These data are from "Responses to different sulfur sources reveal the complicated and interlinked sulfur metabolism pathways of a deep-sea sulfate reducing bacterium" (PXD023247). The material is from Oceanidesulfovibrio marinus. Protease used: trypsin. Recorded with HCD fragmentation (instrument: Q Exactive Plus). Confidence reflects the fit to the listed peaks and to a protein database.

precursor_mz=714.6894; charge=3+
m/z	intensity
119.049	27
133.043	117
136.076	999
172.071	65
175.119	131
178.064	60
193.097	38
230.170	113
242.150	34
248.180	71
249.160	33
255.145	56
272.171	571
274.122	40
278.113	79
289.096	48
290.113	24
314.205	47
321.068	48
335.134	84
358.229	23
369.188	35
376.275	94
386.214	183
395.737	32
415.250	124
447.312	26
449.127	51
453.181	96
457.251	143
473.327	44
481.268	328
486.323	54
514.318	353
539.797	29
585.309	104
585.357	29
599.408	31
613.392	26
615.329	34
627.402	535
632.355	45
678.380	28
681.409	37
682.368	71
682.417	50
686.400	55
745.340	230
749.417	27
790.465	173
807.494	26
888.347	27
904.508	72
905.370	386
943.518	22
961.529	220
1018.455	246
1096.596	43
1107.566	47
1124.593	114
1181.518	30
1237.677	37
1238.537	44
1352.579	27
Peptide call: (+229.16)-GQVLYNGYLC(+57.02)C(+57.02)QANPR (high)
Mods: a TMT 6/10/11-plex tag on the N-terminus, carbamidomethylation on C10 and carbamidomethylation on C11 | Calculated mass: 2141.0349 Da | Matched intensity: 80% | Species: Oceanidesulfovibrio marinus | Neutral mass: 2141.046 Da | Residues the ladder does not order: G1-Q2
Labelled peaks:
119.049	27	none
133.043	117	immonium C(cam)
136.076	999	immonium Y
172.071	65	int. NG
175.119	131	y_1
178.064	60	none
193.097	38	none
230.170	113	cleaved tag
242.150	34	none
248.180	71	none
249.160	33	none
255.145	56	y_2-NH3
272.171	571	y_2
274.122	40	int. LC(+57.02)
278.113	79	int. YN
289.096	48	int. C(+57.02)Q
290.113	24	none
314.205	47	none
321.068	48	int. C(+57.02)C(+57.02)
335.134	84	int. YNG
358.229	23	none
369.188	35	y_3-NH3
376.275	94	none
386.214	183	y_3
395.737	32	none
415.250	124	b_2
447.312	26	none
449.127	51	int. C(+57.02)C(+57.02)Q
453.181	96	none
457.251	143	y_4
473.327	44	none
481.268	328	none
486.323	54	a_3
514.318	353	b_3
539.797	29	none
585.309	104	y_5
585.357	29	none
599.408	31	a_4
613.392	26	none
615.329	34	none
627.402	535	b_4
632.355	45	none
678.380	28	none
681.409	37	none
682.368	71	none
682.417	50	none
686.400	55	none
745.340	230	y_6
749.417	27	none
790.465	173	b_5
807.494	26	none
888.347	27	y_7-NH3
904.508	72	b_6
905.370	386	y_7
943.518	22	b_7-H2O
961.529	220	b_7
1018.455	246	y_8
1096.596	43	a_8
1107.566	47	b_8-NH3
1124.593	114	b_8
1181.518	30	y_9
1237.677	37	b_9
1238.537	44	y_10
1352.579	27	y_11